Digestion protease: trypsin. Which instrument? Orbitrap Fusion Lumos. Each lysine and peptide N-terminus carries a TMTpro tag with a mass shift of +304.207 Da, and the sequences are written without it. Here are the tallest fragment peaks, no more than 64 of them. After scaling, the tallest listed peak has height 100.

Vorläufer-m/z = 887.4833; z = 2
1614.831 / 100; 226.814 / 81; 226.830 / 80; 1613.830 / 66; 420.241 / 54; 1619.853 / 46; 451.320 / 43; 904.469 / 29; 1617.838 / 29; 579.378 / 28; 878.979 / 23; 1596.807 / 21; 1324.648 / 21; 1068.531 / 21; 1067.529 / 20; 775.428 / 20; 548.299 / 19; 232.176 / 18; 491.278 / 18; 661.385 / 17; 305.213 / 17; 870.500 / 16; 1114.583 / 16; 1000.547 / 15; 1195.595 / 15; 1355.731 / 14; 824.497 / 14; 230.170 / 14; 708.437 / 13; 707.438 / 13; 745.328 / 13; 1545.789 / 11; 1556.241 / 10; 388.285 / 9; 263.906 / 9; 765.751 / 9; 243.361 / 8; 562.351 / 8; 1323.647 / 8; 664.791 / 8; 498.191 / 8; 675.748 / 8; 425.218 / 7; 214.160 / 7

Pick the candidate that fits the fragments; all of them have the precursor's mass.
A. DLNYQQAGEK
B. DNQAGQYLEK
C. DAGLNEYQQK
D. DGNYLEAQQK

C

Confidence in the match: 0.99
Fragment matches:
305.21  whole tag
420.24  b1
451.32  y1
491.28  b2
548.30  b3
562.35  y2-17
579.38  y2
661.39  b4
707.44  y3
775.43  b5
870.50  y4
878.98  p-17^2
904.47  b6
1067.53  b7
1068.53  b7+i
1195.60  b8
1323.65  b9